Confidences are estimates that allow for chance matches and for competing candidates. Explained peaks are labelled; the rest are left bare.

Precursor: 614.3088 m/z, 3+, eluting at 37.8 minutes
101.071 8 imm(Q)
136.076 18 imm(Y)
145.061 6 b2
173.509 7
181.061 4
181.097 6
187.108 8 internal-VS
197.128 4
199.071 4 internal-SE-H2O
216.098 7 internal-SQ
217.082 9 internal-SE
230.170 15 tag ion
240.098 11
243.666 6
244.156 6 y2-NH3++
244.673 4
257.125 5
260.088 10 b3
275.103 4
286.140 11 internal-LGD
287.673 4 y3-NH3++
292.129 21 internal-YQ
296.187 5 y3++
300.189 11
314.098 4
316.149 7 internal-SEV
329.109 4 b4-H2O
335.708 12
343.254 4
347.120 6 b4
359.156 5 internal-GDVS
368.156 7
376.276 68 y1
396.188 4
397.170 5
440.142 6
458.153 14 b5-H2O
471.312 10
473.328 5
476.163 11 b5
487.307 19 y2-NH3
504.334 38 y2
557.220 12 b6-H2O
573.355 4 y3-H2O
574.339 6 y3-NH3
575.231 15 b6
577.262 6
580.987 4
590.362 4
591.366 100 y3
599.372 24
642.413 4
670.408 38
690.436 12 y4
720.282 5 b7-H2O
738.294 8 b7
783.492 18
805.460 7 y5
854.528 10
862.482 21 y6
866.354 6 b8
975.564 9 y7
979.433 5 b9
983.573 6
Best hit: SGDSEVYQLGDVSQK[TMT6plex] (prob. 99%)
Mods: a TMT 6/10/11-plex tag on K15
Monoisotopic mass: 1839.9053 Da
Mass error: -0.4 ppm
Backbone bonds with an ion: 13 of 14
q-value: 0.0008
Order taken from the database: S1-G2

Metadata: Sample source (organism): Homo sapiens. Sample details: material: pituitary tumour tissue; clinical group: non-functioning pituitary tumour; extract: TiO2 phosphopeptide enrichment; tmt channels: non-invasive/non-recurrent (126), invasive (127, 129), recurrent (130); fraction: bRPLC fraction 6. enzyme=trypsin. Setup: LTQ Orbitrap, HCD.